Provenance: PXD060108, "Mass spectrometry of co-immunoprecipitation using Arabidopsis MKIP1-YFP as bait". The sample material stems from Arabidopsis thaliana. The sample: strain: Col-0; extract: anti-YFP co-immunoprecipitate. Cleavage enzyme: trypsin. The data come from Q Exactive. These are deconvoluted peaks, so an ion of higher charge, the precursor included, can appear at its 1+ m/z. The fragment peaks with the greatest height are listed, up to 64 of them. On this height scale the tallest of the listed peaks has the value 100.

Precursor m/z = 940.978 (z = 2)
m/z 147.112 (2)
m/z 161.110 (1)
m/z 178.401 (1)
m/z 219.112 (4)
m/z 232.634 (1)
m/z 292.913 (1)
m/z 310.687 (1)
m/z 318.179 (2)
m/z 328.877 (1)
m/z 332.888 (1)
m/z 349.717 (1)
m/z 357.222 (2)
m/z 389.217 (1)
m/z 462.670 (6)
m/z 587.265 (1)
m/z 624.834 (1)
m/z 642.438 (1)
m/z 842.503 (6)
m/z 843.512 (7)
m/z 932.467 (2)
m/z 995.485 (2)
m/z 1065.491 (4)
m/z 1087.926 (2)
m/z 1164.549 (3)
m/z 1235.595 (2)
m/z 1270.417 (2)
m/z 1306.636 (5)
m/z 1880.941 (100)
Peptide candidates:
* FAVASVAAVSADAGGGAPAAAK, carrying a sodium ion in place of a proton (+21.982 Da) at an undetermined site [40%]
* anything else [60%]
Identified fragments: {"y1": 147.112, "b2": 219.112, "b3": 318.179, "b4": 389.217, "parent-NH3^2+": 932.467, "y13": 1065.491, "y14": 1164.549, "y15": 1235.595, "y16": 1306.636, "parent": 1880.941}